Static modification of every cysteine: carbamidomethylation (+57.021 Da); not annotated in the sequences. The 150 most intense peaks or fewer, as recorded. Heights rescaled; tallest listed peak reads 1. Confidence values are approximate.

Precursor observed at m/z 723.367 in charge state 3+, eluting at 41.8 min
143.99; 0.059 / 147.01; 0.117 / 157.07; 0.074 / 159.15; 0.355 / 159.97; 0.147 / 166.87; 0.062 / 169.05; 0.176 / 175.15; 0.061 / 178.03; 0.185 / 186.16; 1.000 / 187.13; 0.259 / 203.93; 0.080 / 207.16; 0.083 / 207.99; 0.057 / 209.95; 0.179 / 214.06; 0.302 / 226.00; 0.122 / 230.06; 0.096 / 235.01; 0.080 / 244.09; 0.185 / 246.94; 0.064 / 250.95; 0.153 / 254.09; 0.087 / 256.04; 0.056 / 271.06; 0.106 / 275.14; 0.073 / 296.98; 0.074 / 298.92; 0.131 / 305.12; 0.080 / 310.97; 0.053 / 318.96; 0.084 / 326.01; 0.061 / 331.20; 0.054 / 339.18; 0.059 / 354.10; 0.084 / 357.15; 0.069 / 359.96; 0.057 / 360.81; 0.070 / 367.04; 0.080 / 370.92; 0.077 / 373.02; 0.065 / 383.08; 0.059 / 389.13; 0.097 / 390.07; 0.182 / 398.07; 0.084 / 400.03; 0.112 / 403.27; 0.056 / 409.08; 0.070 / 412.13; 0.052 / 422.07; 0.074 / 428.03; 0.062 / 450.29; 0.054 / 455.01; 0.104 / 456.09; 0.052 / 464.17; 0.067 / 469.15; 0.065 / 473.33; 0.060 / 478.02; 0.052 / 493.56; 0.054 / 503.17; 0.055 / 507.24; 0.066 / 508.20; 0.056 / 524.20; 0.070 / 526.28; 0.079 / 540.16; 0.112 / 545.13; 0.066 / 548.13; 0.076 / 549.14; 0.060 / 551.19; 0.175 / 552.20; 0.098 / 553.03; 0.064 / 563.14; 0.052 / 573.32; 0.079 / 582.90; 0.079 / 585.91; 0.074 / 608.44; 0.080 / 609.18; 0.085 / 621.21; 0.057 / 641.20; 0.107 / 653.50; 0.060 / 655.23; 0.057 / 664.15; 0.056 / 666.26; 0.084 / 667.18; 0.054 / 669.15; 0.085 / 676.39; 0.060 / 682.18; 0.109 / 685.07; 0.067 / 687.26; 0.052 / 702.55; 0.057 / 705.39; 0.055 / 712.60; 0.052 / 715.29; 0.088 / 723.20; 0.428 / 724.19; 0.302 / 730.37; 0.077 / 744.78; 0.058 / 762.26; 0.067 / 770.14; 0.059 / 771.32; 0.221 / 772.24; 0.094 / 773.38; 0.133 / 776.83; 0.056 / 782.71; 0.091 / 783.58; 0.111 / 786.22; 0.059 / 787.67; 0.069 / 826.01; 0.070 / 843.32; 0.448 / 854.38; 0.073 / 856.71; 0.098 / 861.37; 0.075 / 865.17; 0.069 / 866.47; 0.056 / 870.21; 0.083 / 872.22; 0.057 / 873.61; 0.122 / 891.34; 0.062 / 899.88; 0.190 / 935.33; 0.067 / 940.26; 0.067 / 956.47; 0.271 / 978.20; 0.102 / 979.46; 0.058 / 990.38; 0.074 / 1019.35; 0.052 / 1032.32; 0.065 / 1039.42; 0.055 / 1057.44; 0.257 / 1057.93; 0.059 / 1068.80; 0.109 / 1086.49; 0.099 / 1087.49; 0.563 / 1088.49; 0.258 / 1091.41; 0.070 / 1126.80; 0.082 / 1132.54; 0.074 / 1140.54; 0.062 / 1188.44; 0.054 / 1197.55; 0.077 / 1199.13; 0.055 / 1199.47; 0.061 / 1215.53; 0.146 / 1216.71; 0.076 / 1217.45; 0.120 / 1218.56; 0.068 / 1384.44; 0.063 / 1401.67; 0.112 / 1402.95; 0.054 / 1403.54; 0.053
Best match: NVGVSFYADKPEVTQ[+0.9840]EQKK
Chance of being right: 50%
Also possible: NVGVSFYADKPEVTQEQ[+0.9840]KK (confidence 45%)
Measured neutral mass: 2167.079 Da
Assigned peaks for the first candidate:
* 147.01 = y1
* 186.16 = a2
* 214.06 = b2
* 254.09 = b3-NH3
* 271.06 = b3
* 275.14 = y2
* 403.27 = y3
* 666.26 = y11++
* 762.26 = y6
* 782.71 = y13++
* 843.32 = y7-H2O
* 856.71 = y14++
* 861.37 = y7
* 899.88 = y15++
* 978.20 = y17++
* 990.38 = y8
* 1087.49 = y9
* 1088.49 = y9 isotope
* 1215.53 = y10
* 1216.71 = y10 isotope
* 1401.67 = y12

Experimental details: Protease used: trypsin. Fragmentation was carried out by HCD. MS2 resolution: low (0.5 m/z tolerance).